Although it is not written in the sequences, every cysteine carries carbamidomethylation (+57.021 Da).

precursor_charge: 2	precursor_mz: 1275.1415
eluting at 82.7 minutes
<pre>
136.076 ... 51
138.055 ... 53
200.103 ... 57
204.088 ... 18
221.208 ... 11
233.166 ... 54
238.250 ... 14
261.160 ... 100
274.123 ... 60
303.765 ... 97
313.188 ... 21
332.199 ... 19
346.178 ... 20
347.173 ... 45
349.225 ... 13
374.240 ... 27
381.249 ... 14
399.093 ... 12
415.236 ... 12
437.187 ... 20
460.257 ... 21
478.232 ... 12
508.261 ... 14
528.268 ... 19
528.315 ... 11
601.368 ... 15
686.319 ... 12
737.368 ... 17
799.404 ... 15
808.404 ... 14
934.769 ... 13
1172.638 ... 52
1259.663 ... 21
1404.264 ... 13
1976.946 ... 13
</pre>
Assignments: 374.240 y3 +LNK, 601.368 y5 +NI, 1172.638 y10, 1259.663 y11 +S, 1976.946 y18, 261.160 b2 +LF, 332.199 b3 +A, 460.257 b4 +Q, 799.404 b8-NH3, 233.166 a2, 313.188 internal AQL, 347.173 internal FAQ, 686.319 internal PTELMN
Suggested sequence: LFAQLAGDDMEVSPTELMNILNK, strong, 90%
Modified residues: none; Cleavages seen: 8 of 22; Organism: Equus caballus; Observed mass: 2548.268 Da; Stretches of unproven order: L1-F2, A6-V12, P14-M18, N19-I20, L21-K23

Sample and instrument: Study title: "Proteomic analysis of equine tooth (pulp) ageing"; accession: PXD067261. Source species: Equus caballus. Conditions of this sample: material: dental pulp of cheek tooth; extract: guanidine hydrochloride extract. The proteins underwent trypsin digestion. Measurements were performed with Q Exactive HF as the instrument.